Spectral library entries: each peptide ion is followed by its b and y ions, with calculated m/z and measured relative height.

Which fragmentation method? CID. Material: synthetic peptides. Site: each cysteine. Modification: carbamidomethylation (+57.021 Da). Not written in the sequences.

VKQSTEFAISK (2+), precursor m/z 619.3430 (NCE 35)
peak 228.171 / 250 = b2
peak 234.145 / 140 = y2
peak 347.229 / 60 = y3
peak 356.229 / 250 = b3
peak 418.266 / 70 = y4
peak 443.261 / 40 = b4
peak 505.761 / 30 = y9++
peak 544.309 / 40 = b5
peak 546.290 / 20 = b10++
peak 565.334 / 160 = y5
peak 569.809 / 400 = y10++
peak 673.352 / 60 = b6
peak 694.377 / 100 = y6
peak 795.425 / 140 = y7
peak 820.420 / 40 = b7
peak 882.457 / 620 = y8
peak 891.457 / 60 = b8
peak 1004.541 / 190 = b9
peak 1010.515 / 1000 = y9
peak 1091.573 / 50 = b10

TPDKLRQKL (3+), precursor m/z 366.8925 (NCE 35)
peak 132.102 / 56 = y1
peak 199.108 / 56 = b2
peak 314.135 / 83 = b3
peak 329.224 / 139 = y5++
peak 388.255 / 28 = y3
peak 393.271 / 333 = y6++
peak 442.230 / 417 = b4
peak 450.785 / 389 = y7++
peak 484.288 / 500 = b8++
peak 499.311 / 1000 = y8++

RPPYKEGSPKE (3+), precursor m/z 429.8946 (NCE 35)
peak 148.060 / 100 = y1
peak 187.108 / 10 = y3++
peak 230.624 / 20 = y4++
peak 254.161 / 110 = b2
peak 276.155 / 60 = y2
peak 321.690 / 20 = b5++
peak 323.656 / 20 = y6++
peak 351.214 / 20 = b3
peak 373.208 / 170 = y3
peak 386.211 / 170 = b6++
peak 387.703 / 60 = y7++
peak 414.722 / 130 = b7++
peak 458.238 / 60 = b8++
peak 460.240 / 30 = y4
peak 506.764 / 80 = b9++
peak 514.277 / 380 = b4
peak 517.262 / 230 = y5
peak 566.288 / 50 = y10++
peak 570.812 / 1000 = b10++
peak 642.372 / 210 = b5
peak 646.304 / 210 = y6
peak 771.415 / 10 = b6
peak 774.399 / 20 = y7
peak 915.468 / 30 = b8

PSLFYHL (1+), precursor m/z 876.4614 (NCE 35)
peak 269.161 / 110 = y2
peak 298.176 / 10 = b3
peak 432.224 / 140 = y3
peak 445.245 / 40 = b4
peak 579.293 / 90 = y4
peak 608.308 / 120 = b5
peak 692.377 / 70 = y5
peak 745.367 / 1000 = b6
peak 779.409 / 30 = y6

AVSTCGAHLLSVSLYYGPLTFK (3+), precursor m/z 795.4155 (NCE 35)
peak 294.181 / 50 = y2
peak 395.229 / 70 = y3
peak 494.761 / 20 = y8++
peak 505.758 / 10 = b10++
peak 549.274 / 30 = b11++
peak 551.303 / 10 = y9++
peak 576.245 / 20 = b6
peak 594.819 / 20 = y10++
peak 598.808 / 20 = b12++
peak 605.366 / 450 = y5
peak 642.324 / 150 = b13++
peak 644.353 / 40 = y11++
peak 662.387 / 1000 = y6
peak 687.869 / 30 = y12++
peak 698.866 / 160 = b14++
peak 780.398 / 430 = b15++
peak 825.451 / 620 = y7
peak 861.930 / 640 = b16++
peak 890.440 / 360 = b17++
peak 897.425 / 10 = b9
peak 938.967 / 20 = b18++
peak 988.514 / 630 = y8
peak 995.509 / 190 = b19++
peak 1010.509 / 70 = b10
peak 1046.033 / 340 = b20++
peak 1097.541 / 20 = b11
peak 1101.598 / 90 = y9
peak 1107.567 / 40 = y20++
peak 1119.567 / 50 = b21++
peak 1188.630 / 90 = y10
peak 1196.609 / 120 = b12
peak 1283.641 / 20 = b13
peak 1374.730 / 20 = y12
peak 1396.725 / 10 = b14